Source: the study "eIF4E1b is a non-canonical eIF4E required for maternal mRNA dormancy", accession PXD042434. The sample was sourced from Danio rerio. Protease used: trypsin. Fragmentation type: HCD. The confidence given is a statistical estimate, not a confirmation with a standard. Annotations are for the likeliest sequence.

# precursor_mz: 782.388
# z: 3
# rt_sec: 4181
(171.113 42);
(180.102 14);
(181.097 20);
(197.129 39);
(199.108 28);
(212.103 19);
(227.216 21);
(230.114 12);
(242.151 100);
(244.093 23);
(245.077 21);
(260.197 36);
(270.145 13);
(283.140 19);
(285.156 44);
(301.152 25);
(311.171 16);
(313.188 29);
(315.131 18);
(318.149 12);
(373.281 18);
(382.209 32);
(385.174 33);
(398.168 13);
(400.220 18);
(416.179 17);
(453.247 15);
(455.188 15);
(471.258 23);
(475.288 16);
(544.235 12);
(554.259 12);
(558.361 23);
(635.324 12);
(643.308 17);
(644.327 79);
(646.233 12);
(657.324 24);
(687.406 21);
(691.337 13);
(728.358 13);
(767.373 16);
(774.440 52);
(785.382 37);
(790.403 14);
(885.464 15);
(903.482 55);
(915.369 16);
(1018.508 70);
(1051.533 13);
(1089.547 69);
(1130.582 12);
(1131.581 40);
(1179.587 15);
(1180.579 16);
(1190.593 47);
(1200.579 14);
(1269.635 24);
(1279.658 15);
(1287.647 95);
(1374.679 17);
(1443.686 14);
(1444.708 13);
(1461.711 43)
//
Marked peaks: 260.197 = y2 +LK, 373.281 = y3 +L, 558.361 = y5 +NA, 687.406 = y6 +E, 774.440 = y7 +S, 903.482 = y8 +E, 1018.508 = y9 +D, 1089.547 = y10 +A, 1190.593 = y11 +T, 1287.647 = y12 +P, 644.327 = y12 2+, 1374.679 = y13 +S, 1461.711 = y14 +S, 242.151 = b3 +AAV, 313.188 = b4 +A, 400.220 = b5 +S, 471.258 = b6 +A, 657.324 = b8 +AD, 728.358 = b9 +A, 785.382 = b10 +G, 885.464 = y8-H2O, 1269.635 = y12-H2O, 635.324 = y12-H2O 2+, 382.209 = b5-H2O, 453.247 = b6-H2O, 767.373 = b10-H2O, 171.113 = int(AV), 181.097 = int(PT-H2O), 199.108 = int(PT), 212.103 = int(ASA-H2O), 230.114 = int(ASA), 244.093 = int(EN), 245.077 = int(DE), 270.145 = int(PTA), 301.152 = int(ASAA), 315.131 = int(ENA), 385.174 = int(PTAD)
Proposed peptides:
* AAVASAADAGVSSPTADESENALLK (confidence 0.99)
Modifications: none | Molecular formula: C97H161N27O40 | Calculated mass: 2344.1394 Da | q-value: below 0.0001 | From protein: 26S proteasome non-ATPase regulatory subunit 4 (psmd4b, Q561Y1) | Protein positions: 238-262 | Protein's organism: Danio rerio | Residues whose order the peaks leave open: A1-V3, A7-D8, N21-A22, L24-K25